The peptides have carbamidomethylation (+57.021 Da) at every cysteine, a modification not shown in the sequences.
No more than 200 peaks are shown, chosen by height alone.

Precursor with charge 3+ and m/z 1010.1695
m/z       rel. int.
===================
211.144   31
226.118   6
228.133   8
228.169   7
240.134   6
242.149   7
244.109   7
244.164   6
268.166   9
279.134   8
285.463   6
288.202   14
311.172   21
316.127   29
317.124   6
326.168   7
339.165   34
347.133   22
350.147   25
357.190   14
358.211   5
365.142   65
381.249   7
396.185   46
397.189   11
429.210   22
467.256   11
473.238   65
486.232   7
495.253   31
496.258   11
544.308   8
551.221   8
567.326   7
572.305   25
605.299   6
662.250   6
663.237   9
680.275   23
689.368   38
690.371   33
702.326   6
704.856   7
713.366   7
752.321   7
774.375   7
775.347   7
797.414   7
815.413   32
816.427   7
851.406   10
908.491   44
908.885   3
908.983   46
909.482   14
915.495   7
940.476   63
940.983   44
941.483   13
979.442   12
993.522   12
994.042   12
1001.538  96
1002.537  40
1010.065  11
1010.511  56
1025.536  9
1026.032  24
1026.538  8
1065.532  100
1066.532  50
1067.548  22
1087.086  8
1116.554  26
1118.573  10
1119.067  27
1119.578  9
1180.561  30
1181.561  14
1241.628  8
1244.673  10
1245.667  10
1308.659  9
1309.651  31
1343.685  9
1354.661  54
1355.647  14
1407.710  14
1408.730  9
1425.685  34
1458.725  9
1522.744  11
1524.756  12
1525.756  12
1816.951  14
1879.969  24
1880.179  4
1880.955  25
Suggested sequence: NSYWELWGLPLFDVKDPASVM[Oxidation]FELR (confident, 99%)
PTMs: oxidation on M21
Molecular formula: C143H206N32O39S
Mass error: +0.9 ppm
Matched intensity: 44%
Bonds covered: 12 of 24
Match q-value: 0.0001
Labelled peaks: 288.20 y2, 1065.53 y9, 1180.56 y10, 1308.66 y11, 1407.71 y12, 1522.74 y13, 1879.97 y16, 940.48 y16^2+, 1025.54 y18^2+, 1118.57 y19^2+, 365.14 b3, 551.22 b4, 680.28 b5, 979.44 b7, 1001.54 y9-CH4SO, 347.13 b3-H2O, 662.25 b5-H2O, 663.24 b5-NH3, 775.35 b6-H2O, 268.17 int(GLP), 357.19 int(LWG), 358.21 int(PLF), 381.25 int(GLPL), 429.21 int(WEL), 473.24 int(PLFD), 486.23 int(ELWG), 572.31 int(PLFDV), 940.98 y16^2+ isotope, 941.48 y16^2+ 2nd isotope, 1002.54 y9-CH4SO isotope, 1066.53 y9 isotope, 1181.56 y10 isotope

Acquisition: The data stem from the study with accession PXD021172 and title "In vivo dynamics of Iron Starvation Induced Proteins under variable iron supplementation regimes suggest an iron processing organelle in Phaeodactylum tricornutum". The sample was prepared from Phaeodactylum tricornutum. Sample conditions: material: cells. Digestion enzyme: trypsin. Analysis was carried out on Q Exactive Plus.